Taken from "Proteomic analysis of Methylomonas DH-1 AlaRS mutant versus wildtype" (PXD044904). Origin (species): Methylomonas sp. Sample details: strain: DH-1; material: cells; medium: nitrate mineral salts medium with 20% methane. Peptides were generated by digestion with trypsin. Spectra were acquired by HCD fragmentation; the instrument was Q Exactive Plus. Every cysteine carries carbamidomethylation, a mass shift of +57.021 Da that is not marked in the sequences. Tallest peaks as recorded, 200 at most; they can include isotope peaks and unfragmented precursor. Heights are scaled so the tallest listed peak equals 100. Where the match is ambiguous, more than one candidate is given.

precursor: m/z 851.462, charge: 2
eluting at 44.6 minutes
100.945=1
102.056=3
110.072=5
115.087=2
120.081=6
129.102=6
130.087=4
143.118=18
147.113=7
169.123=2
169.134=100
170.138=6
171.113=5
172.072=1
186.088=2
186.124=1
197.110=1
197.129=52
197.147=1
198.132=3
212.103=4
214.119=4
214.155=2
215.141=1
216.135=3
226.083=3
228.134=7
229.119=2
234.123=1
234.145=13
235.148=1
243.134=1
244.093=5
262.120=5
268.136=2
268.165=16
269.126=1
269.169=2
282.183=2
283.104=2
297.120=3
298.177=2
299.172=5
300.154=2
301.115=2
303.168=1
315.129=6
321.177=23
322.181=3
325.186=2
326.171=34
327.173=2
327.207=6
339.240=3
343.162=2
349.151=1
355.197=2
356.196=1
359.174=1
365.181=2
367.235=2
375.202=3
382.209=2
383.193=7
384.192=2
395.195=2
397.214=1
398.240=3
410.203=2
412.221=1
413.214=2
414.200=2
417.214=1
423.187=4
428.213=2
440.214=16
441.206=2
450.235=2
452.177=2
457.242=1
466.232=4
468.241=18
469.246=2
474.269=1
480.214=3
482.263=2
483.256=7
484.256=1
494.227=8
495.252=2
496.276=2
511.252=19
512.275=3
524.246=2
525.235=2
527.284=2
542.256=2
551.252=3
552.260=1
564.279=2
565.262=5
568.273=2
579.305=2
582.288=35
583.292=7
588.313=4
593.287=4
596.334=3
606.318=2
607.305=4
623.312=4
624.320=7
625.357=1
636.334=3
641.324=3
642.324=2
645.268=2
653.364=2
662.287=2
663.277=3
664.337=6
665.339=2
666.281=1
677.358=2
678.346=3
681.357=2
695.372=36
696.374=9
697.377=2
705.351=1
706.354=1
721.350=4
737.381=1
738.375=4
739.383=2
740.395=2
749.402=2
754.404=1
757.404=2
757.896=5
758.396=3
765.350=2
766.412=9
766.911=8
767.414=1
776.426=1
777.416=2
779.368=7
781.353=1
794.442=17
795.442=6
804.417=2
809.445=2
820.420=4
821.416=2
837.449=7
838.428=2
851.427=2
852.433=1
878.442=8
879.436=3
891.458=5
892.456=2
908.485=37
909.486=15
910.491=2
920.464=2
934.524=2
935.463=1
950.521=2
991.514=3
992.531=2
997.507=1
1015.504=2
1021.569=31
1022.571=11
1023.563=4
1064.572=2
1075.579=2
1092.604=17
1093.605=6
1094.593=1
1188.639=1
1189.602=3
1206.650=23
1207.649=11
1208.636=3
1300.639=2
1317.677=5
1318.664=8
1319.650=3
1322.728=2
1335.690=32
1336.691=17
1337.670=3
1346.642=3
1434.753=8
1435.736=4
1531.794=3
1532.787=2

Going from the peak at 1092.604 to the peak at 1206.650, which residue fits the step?
Gap: 114.046 | Match: asparagine (N) | Residue mass: 114.043

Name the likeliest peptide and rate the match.
GLPVENALNVLNFSSK
Probability correct: 99%

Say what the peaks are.
102.056 imm. E; 120.081 imm. F; 129.102 y1-H2O; 130.087 y1-NH3; 143.118 a2; 147.113 y1; 169.134 PV-CO internal; 170.138 PV-CO internal iso1; 171.113 b2; 186.088 NA internal; 186.124 NV-CO internal; 197.129 PV internal; 198.132 PV internal iso1; 214.119 NV internal; 216.135 y2-H2O; 226.083 EN-H2O internal; 228.134 LN internal; 229.119 VE internal; 234.123 NF-CO internal; 234.145 y2; 235.148 y2 iso1; 244.093 EN internal; 262.120 NF internal; 268.165 b3; 269.169 b3 iso1; 297.120 ENA-H2O internal; 299.172 NAL internal; 303.168 y3-H2O; 315.129 ENA internal; 321.177 y3; 322.181 y3 iso1; 326.171 PVE internal; 327.173 PVE internal iso1; 339.240 a4; 343.162 VEN internal; 349.151 NFS internal; 367.235 b4; 375.202 LNF internal; 398.240 ALNV internal; 413.214 NALN internal; 414.200 VENA internal; 428.213 ENAL internal; 440.214 PVEN internal; 450.235 y4-H2O; 468.241 y4; 469.246 y4 iso1; 474.269 VLNF internal; 496.276 b5; 511.252 PVENA internal; 564.279 y5-H2O; 565.262 y5-NH3; 582.288 y5; 583.292 y5 iso1; 593.287 b6-NH3; 653.364 a7; 664.337 b7-NH3; 665.339 b7-NH3 iso1; 677.358 y6-H2O; 678.346 y6-NH3; 681.357 b7; 695.372 y6; 696.374 y6 iso1; 697.377 y6 iso2; 757.404 y14-H2O 2+; 757.896 y14-NH3 2+; 758.396 y14-NH3 2+ iso1; 766.412 y14 2+; 766.911 y14 2+ iso1; 767.414 y14 2+ iso2; 776.426 b8-H2O; 777.416 b8-NH3; 794.442 b8; 795.442 b8 iso1; 891.458 b9-NH3; 892.456 b9-NH3 iso1; 908.485 b9; 909.486 b9 iso1; 910.491 b9 iso2; 1021.569 y9; 1022.571 y9 iso1; 1075.579 y10-NH3; 1092.604 y10; 1093.605 y10 iso1; 1188.639 y11-H2O; 1206.650 y11; 1207.649 y11 iso1; 1317.677 y12-H2O; 1318.664 y12-NH3; 1335.690 y12; 1336.691 y12 iso1; 1434.753 y13

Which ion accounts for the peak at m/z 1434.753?
At m/z 1434.753: y13, corresponding to the last 13 residues (VENALNVLNFSSK), charge 1+.

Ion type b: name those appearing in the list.
b2, b3, b4, b5, b7, b8 and b9.

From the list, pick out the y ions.
y1, y2, y3, y4, y5, y6, y9, y10, y11, y12, y13 and y14.